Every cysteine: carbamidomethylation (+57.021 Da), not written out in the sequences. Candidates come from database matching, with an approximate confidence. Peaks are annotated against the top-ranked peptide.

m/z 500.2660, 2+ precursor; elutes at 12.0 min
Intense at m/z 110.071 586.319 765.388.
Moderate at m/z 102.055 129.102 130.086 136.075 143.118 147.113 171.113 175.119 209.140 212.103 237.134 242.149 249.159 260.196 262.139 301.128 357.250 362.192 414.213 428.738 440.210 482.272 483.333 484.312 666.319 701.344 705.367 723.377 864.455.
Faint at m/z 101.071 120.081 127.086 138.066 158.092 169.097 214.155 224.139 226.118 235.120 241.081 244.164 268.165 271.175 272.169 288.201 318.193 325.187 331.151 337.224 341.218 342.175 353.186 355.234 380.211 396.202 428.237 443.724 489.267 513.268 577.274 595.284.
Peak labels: immonium H at 110.071, y5 at 586.319, y1-H2O at 129.102, immonium Y at 136.075, y1 at 147.113, y6 2+ at 362.192, a2 at 249.159, b3 at 414.213, y1-NH3 at 130.086, y6 at 723.377, y2 at 262.139, y6-H2O at 705.367, y7 2+ at 443.724, PNI internal at 325.187, y4 at 489.267, b3-H2O at 396.202, y6-H2O 2+ at 353.186
Candidate peptides:
  IYHPNIDK, secure, 99%
Molecular formula: C46H70N12O13; Precursor error: -1.1 ppm; Explained intensity: 43%; Neutral mass: 998.517 Da; Order not shown by the fragments: N5-I6

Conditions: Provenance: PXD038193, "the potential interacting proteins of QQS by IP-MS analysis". The sample originates from Arabidopsis thaliana. Proteins were proteolysed with trypsin. Tandem mass spectra were obtained on LTQ by means of HCD fragmentation.